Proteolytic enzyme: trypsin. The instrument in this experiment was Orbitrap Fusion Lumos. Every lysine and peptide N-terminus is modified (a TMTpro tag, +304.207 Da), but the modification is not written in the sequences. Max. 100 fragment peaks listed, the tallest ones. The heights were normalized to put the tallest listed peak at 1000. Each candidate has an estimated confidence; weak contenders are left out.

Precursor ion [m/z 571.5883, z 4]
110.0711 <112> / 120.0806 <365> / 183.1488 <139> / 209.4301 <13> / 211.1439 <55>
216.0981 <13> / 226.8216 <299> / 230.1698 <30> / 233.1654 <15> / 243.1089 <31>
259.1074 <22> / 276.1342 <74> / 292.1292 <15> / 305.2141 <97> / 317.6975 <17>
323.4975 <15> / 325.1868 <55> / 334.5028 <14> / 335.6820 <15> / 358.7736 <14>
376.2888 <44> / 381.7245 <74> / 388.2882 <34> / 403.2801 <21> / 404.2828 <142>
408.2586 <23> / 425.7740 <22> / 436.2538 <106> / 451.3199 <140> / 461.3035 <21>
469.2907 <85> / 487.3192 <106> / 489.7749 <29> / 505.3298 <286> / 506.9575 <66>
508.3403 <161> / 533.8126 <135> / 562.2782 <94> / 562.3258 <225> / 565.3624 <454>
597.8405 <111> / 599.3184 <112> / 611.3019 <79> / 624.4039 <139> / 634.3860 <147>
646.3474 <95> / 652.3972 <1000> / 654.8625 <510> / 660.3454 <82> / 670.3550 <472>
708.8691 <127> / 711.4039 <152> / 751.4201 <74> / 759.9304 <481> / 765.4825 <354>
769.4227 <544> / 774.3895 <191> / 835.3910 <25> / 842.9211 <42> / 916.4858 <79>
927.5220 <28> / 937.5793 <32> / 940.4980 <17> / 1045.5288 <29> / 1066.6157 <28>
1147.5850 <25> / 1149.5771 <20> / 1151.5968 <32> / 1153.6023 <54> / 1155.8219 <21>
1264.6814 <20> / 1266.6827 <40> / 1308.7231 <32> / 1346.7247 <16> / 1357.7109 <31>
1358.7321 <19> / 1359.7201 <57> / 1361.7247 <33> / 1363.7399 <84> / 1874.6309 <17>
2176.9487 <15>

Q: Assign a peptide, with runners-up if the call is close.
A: VTFLPINQESAATKR
Match confidence: 99%

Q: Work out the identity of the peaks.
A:
- 425.7740: y5++
- 937.5793: y6+
- 469.2907: y6++
- 1066.6157: y7+
- 533.8126: y7++
- 597.8405: y8++
- 1308.7231: y9+
- 654.8625: y9++
- 711.4039: y10++
- 759.9304: y11++
- 506.9575: y11+++
- 404.2828: b1+
- 505.3298: b2+
- 652.3972: b3+
- 765.4825: b4+
- 646.3474: y9-NH3++
- 751.4201: y11-NH3++
- 487.3192: b2-H2O+
- 634.3860: b3-H2O+
- 376.2888: a1+
- 624.4039: a3+
- 183.1488: internal LP-CO
- 211.1439: internal LP
- 243.1089: internal NQ
- 325.1868: internal PIN
- 120.0806: F immonium
- 305.2141: whole tag

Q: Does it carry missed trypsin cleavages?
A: 1 missed: after K14.

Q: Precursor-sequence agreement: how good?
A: The calculated m/z comes out at 571.5884, for an error of -0.1 ppm.